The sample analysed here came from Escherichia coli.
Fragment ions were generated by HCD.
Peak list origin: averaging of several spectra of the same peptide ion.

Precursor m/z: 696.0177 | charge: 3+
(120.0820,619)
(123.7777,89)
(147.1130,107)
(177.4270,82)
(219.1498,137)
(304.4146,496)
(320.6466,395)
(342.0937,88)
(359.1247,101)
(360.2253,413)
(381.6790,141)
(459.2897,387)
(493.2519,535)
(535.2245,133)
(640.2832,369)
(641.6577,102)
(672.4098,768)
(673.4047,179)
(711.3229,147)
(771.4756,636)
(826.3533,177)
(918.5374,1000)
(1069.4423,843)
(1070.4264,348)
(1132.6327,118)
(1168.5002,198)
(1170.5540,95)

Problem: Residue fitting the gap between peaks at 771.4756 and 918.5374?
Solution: Spacing 147.0618 -> phenylalanine (F), residue mass 147.0684.

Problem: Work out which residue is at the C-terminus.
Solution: K, that is, lysine.

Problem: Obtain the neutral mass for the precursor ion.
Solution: 2085.031 Da, the result of (m/z minus 1.00728) times 3.

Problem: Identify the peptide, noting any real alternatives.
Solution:
  HGGLQM[Oxidation]ADQDVFVNVVGGVK | 99%

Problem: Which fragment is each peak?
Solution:
m/z 918.5374: y9
m/z 1069.4423: b10
m/z 672.4098: y7
m/z 771.4756: y8
m/z 120.0820: imm F
m/z 493.2519: b5
m/z 360.2253: y4
m/z 320.6466: b6^2
m/z 459.2897: y5
m/z 640.2832: b6
m/z 1168.5002: b11
m/z 673.4047: y7+i
m/z 826.3533: b8
m/z 711.3229: b7
m/z 535.2245: b10^2
m/z 1132.6327: y11
m/z 147.1130: y1
m/z 359.1247: int(DQD)

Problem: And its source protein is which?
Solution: DNA repair protein RadA (radA, P24554), residues 348 to 367.